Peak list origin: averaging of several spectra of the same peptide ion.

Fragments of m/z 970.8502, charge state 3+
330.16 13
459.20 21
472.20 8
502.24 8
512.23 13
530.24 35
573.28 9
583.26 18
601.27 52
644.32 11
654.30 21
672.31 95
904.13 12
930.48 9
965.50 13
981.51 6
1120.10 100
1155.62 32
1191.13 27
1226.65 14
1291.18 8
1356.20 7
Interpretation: SLEEAAAPLVAFLQNPQLVQEFRPDK (low)
Annotated peaks: b3 at 330.16; b4 at 459.20; a5 at 502.24; b5-H2O at 512.23; b5 at 530.24; a6 at 573.28; b6-H2O at 583.26; b6 at 601.27; a7 at 644.32; b7-H2O at 654.30; b7 at 672.31; y24+++ at 904.13; y16++ at 965.50; b10 at 981.51; y19++ at 1120.10; y20++ at 1155.62; y21++ at 1191.13; y22++ at 1226.65; y23++ at 1291.18

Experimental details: organism=Zea mays. These are CID spectra.